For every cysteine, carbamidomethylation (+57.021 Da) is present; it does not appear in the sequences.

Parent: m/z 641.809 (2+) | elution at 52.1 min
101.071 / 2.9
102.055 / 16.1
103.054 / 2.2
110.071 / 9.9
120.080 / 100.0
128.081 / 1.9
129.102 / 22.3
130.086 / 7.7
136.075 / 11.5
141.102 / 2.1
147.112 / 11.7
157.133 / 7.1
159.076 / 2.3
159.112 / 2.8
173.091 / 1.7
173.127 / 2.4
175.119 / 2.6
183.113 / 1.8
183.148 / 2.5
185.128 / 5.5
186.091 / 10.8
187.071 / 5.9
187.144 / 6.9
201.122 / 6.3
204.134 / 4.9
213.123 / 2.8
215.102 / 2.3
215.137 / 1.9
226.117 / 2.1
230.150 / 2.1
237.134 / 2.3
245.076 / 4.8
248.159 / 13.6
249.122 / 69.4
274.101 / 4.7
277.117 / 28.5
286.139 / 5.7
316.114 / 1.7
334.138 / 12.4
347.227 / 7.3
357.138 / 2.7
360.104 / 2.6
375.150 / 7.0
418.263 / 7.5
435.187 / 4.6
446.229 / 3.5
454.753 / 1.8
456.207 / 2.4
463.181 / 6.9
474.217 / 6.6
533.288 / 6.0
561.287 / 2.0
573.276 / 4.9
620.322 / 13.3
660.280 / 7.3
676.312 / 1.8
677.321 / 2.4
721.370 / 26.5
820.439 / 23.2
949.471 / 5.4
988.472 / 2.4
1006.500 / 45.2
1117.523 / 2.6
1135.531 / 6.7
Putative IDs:
- FEGEVTSDAVTK (prob. 99%)
Mods: none
Elemental formula: C55H87N13O22
Calculated monoisotopic mass: 1281.6089 Da
Matched intensity: 78%
Bond coverage: 11 of 11
Protein match: Protein disulfide-isomerase (MEDL_49254, A0A8S3TYR7)
Location: 212-223
Species: Mytilus edulis
Residues whose order the peaks leave open: none
Annotation:
102.055 → immonium E
120.080 → immonium F
129.102 → y1-H2O
130.086 → y1-NH3
147.112 → y1
159.076 → internal EG-CO
173.127 → internal VT-CO
183.113 → internal VT-H2O
187.071 → internal EG
201.122 → internal VT
230.150 → y2-H2O
248.159 → y2
249.122 → a2
274.101 → internal SDA
277.117 → b2
286.139 → internal GEV
316.114 → internal EGE
334.138 → b3
347.227 → y3
375.150 → internal TSDA
418.263 → y4
435.187 → a4
463.181 → b4
533.288 → y5
620.322 → y6
721.370 → y7
820.439 → y8
949.471 → y9
1006.500 → y10
1117.523 → y11-H2O
1135.531 → y11

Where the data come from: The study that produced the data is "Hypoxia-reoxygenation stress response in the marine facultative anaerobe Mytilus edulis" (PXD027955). The analysed material came from Mytilus edulis. Sample conditions: material: digestive gland mitochondria; extract: phosphoprotein enrichment; treatment: normoxic control. Protein cleavage by trypsin. MS instrument: Q Exactive.